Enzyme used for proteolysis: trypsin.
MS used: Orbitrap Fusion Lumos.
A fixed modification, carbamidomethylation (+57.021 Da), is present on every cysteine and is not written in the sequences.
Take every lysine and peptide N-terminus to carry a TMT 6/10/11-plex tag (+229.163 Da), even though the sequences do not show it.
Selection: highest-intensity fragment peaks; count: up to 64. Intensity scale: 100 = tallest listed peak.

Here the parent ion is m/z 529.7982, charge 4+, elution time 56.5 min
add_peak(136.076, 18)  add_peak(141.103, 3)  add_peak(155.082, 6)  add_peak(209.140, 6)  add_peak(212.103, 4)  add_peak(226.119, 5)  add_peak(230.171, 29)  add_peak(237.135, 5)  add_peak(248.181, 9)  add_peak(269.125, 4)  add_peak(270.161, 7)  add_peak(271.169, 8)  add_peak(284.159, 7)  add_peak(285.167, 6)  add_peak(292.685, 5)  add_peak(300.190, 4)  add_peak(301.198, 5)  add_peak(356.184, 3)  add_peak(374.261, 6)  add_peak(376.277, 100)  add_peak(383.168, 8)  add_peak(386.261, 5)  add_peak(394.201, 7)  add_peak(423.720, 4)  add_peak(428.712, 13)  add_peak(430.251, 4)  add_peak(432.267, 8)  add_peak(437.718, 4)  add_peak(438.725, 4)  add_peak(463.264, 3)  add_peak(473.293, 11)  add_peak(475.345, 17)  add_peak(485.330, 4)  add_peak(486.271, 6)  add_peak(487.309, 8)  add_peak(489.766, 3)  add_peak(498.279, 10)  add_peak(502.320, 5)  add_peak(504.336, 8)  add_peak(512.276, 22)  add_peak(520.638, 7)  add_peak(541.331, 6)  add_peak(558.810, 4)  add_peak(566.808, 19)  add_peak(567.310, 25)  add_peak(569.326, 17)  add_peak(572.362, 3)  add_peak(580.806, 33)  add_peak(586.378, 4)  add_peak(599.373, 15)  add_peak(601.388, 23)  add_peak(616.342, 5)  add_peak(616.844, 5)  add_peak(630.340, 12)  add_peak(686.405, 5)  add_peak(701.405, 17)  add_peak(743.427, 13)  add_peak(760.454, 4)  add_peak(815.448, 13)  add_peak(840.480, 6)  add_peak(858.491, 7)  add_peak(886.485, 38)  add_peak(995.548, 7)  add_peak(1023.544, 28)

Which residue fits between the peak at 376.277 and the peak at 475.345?
Taking the difference yields 99.068, in agreement with valine (V), residue mass 99.068.

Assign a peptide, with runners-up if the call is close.
VGSLDNAHHVPGGGNVK
Estimated probability: 0.99

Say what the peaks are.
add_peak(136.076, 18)[n/a]  add_peak(141.103, 3)[n/a]  add_peak(155.082, 6)[internal PG]  add_peak(209.140, 6)[internal HV-CO]  add_peak(212.103, 4)[internal PGG]  add_peak(226.119, 5)[n/a]  add_peak(230.171, 29)[cleaved tag]  add_peak(237.135, 5)[internal HV]  add_peak(248.181, 9)[n/a]  add_peak(269.125, 4)[internal PGGG]  add_peak(270.161, 7)[n/a]  add_peak(271.169, 8)[n/a]  add_peak(284.159, 7)[n/a]  add_peak(285.167, 6)[n/a]  add_peak(292.685, 5)[n/a]  add_peak(300.190, 4)[n/a]  add_peak(301.198, 5)[n/a]  add_peak(356.184, 3)[n/a]  add_peak(374.261, 6)[n/a]  add_peak(376.277, 100)[y1]  add_peak(383.168, 8)[internal PGGGN]  add_peak(386.261, 5)[b2]  add_peak(394.201, 7)[n/a]  add_peak(423.720, 4)[n/a]  add_peak(428.712, 13)[n/a]  add_peak(430.251, 4)[n/a]  add_peak(432.267, 8)[n/a]  add_peak(437.718, 4)[n/a]  add_peak(438.725, 4)[n/a]  add_peak(463.264, 3)[n/a]  add_peak(473.293, 11)[b3]  add_peak(475.345, 17)[y2]  add_peak(485.330, 4)[n/a]  add_peak(486.271, 6)[n/a]  add_peak(487.309, 8)[n/a]  add_peak(489.766, 3)[n/a]  add_peak(498.279, 10)[n/a]  add_peak(502.320, 5)[n/a]  add_peak(504.336, 8)[n/a]  add_peak(512.276, 22)[b8++]  add_peak(520.638, 7)[n/a]  add_peak(541.331, 6)[n/a]  add_peak(558.810, 4)[n/a]  add_peak(566.808, 19)[n/a]  add_peak(567.310, 25)[n/a]  add_peak(569.326, 17)[n/a]  add_peak(572.362, 3)[y3-NH3]  add_peak(580.806, 33)[b9++]  add_peak(586.378, 4)[b4]  add_peak(599.373, 15)[n/a]  add_peak(601.388, 23)[n/a]  add_peak(616.342, 5)[n/a]  add_peak(616.844, 5)[n/a]  add_peak(630.340, 12)[b10++]  add_peak(686.405, 5)[y5-NH3]  add_peak(701.405, 17)[b5]  add_peak(743.427, 13)[y6-NH3]  add_peak(760.454, 4)[y6]  add_peak(815.448, 13)[b6]  add_peak(840.480, 6)[y7-NH3]  add_peak(858.491, 7)[a7]  add_peak(886.485, 38)[b7]  add_peak(995.548, 7)[a8]  add_peak(1023.544, 28)[b8]

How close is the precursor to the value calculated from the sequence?
Expected m/z 529.7970; deviation +2.2 ppm.

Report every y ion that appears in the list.
y1, y2 and y6.

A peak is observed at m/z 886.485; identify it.
The peak at m/z 886.485 belongs to b7, i.e. the first 7 residues (VGSLDNA), charge 1+.